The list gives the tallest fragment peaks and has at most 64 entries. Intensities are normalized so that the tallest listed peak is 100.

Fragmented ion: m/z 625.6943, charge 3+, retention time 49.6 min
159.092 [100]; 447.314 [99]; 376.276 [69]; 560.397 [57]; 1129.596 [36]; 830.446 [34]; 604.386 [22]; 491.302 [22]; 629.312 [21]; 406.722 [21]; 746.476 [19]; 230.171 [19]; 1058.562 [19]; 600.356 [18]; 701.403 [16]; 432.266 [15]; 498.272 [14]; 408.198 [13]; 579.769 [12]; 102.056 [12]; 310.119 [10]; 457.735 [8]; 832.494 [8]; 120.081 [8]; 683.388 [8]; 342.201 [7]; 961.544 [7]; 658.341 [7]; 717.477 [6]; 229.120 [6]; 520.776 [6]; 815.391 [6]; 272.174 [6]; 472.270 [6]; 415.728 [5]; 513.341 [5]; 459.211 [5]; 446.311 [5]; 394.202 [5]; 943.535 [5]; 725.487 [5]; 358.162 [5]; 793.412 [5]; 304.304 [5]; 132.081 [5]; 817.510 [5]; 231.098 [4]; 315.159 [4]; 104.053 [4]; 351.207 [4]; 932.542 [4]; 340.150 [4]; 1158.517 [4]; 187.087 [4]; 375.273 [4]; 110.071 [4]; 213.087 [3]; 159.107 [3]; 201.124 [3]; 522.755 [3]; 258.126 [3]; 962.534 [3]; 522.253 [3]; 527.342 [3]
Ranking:
* (+229.16)-TTPATELDAWLAK(+229.16)	99%
PTMs: a TMT 6/10/11-plex tag on the N-terminus and a TMT 6/10/11-plex tag on K13 | Calculated mass: 1874.0555 Da | Precursor error: +3.0 ppm | Intensity explained: 66% | Backbone bonds with an ion: 10 of 12 | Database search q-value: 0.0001 | From protein: UPF0696 protein C11orf68 homolog (Bles03, Q566Q8) | Residues: 85-97 | Observed mass: 1874.061 Da | Residues the ladder does not order: T1-T2, P3-A4
Annotation: y1 at 376.276; y2 at 447.314; y3 at 560.397; y4 at 746.476; y5 at 817.510; y6 at 932.542; b2 at 432.266; b4 at 600.356; b5 at 701.403; b6 at 830.446; b7 at 943.535; b8 at 1058.562; b9 at 1129.596; b5-H2O at 683.388; int. LD-CO at 201.124; int. TE-H2O at 213.087; int. LD at 229.120; int. TE at 231.098; int. AW at 258.126; int. ELD-H2O at 340.150; int. ELD at 358.162; int. TELD at 459.211; E immonium at 102.056; W immonium at 159.092; intact tag at 230.171

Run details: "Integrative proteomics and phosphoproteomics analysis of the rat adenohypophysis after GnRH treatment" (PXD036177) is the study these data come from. The biological material was derived from Rattus norvegicus. The sample: material: adenohypophysis; multiplexed conditions: negative control and GnRH (gonadorelin) treated. Digestion was done with trypsin. Fragmentation was carried out by HCD, with Q Exactive HF as the instrument.